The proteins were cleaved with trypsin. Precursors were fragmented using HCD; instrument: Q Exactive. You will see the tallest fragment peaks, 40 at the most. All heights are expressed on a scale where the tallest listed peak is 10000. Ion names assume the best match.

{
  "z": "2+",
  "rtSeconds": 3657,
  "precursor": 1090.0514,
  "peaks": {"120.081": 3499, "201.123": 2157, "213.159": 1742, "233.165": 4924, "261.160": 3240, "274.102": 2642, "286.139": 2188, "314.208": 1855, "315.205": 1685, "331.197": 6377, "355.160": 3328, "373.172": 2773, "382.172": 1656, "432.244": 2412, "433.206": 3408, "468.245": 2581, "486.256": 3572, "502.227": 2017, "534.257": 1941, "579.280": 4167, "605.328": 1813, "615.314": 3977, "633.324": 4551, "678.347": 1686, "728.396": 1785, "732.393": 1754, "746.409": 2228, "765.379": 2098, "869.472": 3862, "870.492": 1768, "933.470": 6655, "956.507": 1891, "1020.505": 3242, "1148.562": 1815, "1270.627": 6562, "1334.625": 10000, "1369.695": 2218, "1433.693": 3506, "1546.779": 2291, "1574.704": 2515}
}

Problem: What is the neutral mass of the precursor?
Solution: Mass (neutral) 2178.088 Da, computed as (m/z − 1.00728) × 2.

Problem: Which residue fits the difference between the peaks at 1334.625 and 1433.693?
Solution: Subtraction gives 99.068, which matches the residue mass of valine (V) (99.068).

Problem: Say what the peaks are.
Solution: 331.20 = y3, 432.24 = y4, 579.28 = y5, 678.35 = y6, 765.38 = y7, 933.47 = y9, 1020.51 = y10, 1148.56 = y11, 1334.63 = y13, 1433.69 = y14, 1546.78 = y15, 261.16 = b2, 433.21 = b4, 534.26 = b5, 633.32 = b6, 746.41 = b7, 869.47 = y9-CH4SO, 956.51 = y10-CH4SO, 1270.63 = y13-CH4SO, 1369.70 = y14-CH4SO, 615.31 = b6-H2O, 728.40 = b7-H2O, 233.17 = a2, 605.33 = a6, 201.12 = internal TV, 213.16 = internal VL, 274.10 = internal GDT, 286.14 = internal IGD, 314.21 = internal TVL, 373.17 = internal GDTV, 120.08 = immonium F

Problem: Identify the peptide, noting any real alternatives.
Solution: {"FIGDTVLVGEQSPASVM[+15.9949]TPSK": "confident"}

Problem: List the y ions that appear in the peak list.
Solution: y3, y4, y5, y6, y7, y9, y10, y11, y13, y14 and y15.

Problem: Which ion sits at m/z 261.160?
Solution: The peak at m/z 261.160 comes from b2, that is, the first 2 residues (FI), charge 1+.

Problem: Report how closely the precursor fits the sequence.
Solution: The calculated m/z comes out at 1090.0512, for an error of +0.2 ppm.

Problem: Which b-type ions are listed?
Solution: b2, b4, b5, b6 and b7.